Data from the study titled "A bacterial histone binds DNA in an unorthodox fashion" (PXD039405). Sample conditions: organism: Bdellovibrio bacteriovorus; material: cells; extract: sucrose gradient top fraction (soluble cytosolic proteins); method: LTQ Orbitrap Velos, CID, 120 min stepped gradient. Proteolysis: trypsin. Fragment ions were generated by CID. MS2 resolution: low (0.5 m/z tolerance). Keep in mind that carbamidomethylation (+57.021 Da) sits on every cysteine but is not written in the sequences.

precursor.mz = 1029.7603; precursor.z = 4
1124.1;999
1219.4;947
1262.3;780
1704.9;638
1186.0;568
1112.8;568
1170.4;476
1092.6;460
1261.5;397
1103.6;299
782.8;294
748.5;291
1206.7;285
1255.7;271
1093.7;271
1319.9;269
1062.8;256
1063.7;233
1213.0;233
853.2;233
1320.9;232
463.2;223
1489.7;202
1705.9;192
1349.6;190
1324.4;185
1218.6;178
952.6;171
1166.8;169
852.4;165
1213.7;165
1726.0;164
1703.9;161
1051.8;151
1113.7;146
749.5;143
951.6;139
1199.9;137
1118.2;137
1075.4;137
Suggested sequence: SIDEALDHGTSESFKPILALVDGQDGTNLTNEWVQSTK, 90%
Formula: C178H279N47O65 | Calculated monoisotopic mass: 4114.9971 Da | Mass error: +3.6 ppm | Intensity explained: 39% | Protein: HD-GYP domain-containing protein (Bd1822, Q6MM25) | Protein positions: 41-78 | Taxon: Bdellovibrio bacteriovorus | Observed mass: 4115.012 Da | Residues the ladder does not order: S1-E12, S13-F14, K15-V21, G23-L29, T30-E32, S36-T37
Explained peaks:
1124.1;999 <unknown>
1219.4;947 <unknown>
1262.3;780 <unknown>
1704.9;638 <unknown>
1186.0;568 <b33³⁺>
1112.8;568 <b21²⁺>
1170.4;476 <b22²⁺>
1092.6;460 <y9>
1261.5;397 <b35³⁺>
1103.6;299 <b21-H2O²⁺>
782.8;294 <unknown>
748.5;291 <y6>
1206.7;285 <unknown>
1255.7;271 <b12>
1093.7;271 <y9+i>
1319.9;269 <y11 or b25²⁺>
1062.8;256 <unknown>
1063.7;233 <unknown>
1213.0;233 <unknown>
853.2;233 <unknown>
1320.9;232 <unknown>
463.2;223 <y4>
1489.7;202 <b14>
1705.9;192 <unknown>
1349.6;190 <unknown>
1324.4;185 <b37³⁺>
1218.6;178 <unknown>
952.6;171 <unknown>
1166.8;169 <unknown>
852.4;165 <unknown>
1213.7;165 <unknown>
1726.0;164 <unknown>
1703.9;161 <y15-NH3>
1051.8;151 <unknown>
1113.7;146 <unknown>
749.5;143 <y6+i>
951.6;139 <unknown>
1199.9;137 <unknown>
1118.2;137 <unknown>
1075.4;137 <unknown>